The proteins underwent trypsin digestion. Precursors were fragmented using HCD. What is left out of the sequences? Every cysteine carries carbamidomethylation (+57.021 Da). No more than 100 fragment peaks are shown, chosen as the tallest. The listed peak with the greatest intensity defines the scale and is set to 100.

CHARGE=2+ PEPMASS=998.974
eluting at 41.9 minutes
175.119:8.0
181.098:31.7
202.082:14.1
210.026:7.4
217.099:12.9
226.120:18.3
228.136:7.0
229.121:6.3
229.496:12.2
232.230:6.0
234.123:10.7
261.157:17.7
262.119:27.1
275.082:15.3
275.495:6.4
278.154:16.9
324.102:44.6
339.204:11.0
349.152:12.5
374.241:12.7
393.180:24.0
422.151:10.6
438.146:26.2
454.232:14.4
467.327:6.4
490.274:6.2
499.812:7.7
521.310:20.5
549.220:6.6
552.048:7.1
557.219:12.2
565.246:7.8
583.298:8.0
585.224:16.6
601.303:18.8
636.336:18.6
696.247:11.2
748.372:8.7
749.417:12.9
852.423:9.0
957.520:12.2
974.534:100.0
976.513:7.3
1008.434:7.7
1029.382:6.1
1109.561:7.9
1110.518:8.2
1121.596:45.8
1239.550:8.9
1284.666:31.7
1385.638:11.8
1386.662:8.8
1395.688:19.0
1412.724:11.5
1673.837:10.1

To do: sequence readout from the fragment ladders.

Converting the precursor at m/z 998.974 (2+) to neutral mass gives 1995.933 Da.

y ions: C-terminus first, starting mass water plus a proton (19.018):
y2 261.157: +242.139 = a gap that fits E + L/I, or K + N (order open)
y3 374.241: +113.084 = L/I
y4 521.310: +147.069 = F
y5 636.336: +115.026 = D
y6 749.417: +113.081 = L/I
y8 974.534: +225.117 = a gap that fits P + Q (order open)
y9 1121.596: +147.062 = F
y10 1284.666: +163.070 = Y
y11 1412.724: +128.058 = Q
y13 1673.837: +261.113 = a gap that fits F + N (order open)
Going from the last y ion to the whole peptide (MH+): 323.10 = a gap that fits C(+57.02) + Y (order open)

b ions in order from the N-terminus, measured from a proton (1.007):
b2 324.102: +323.095 = a gap that fits C(+57.02) + Y (order open)
b3 438.146: +114.044 = N

Given the precursor mass, the b ion at 438.146 and the y ion at 1412.724 break bonds that are 147.08 apart: F

What the steps support is [323.095]NFQYF[225.117]LDFL[242.139]; they leave the rest open. I and L are not distinguished.

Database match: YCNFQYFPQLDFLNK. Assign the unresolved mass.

323.095 = YC(+57.02) (calculated 323.094)
225.117 = PQ (calculated 225.111)
242.139 = NK (calculated 242.138)
Its calculated mass is 1995.919 Da, and the precursor gives 1995.933.

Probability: 99%
Annotation: {"261.157": "y2", "374.241": "y3", "521.310": "y4", "636.336": "y5", "749.417": "y6", "974.534": "y8", "1121.596": "y9", "1284.666": "y10", "1412.724": "y11", "1673.837": "y13", "324.102": "b2", "438.146": "b3", "1395.688": "y11-NH3", "696.247": "b5-NH3", "226.120": "int(PQ)", "228.136": "int(LN)", "234.123": "int(NF-CO)", "262.119": "int(NF)", "275.082": "int(CN)", "339.204": "int(PQL)", "422.151": "int(CNF)", "454.232": "int(PQLD)", "601.303": "int(PQLDF)"}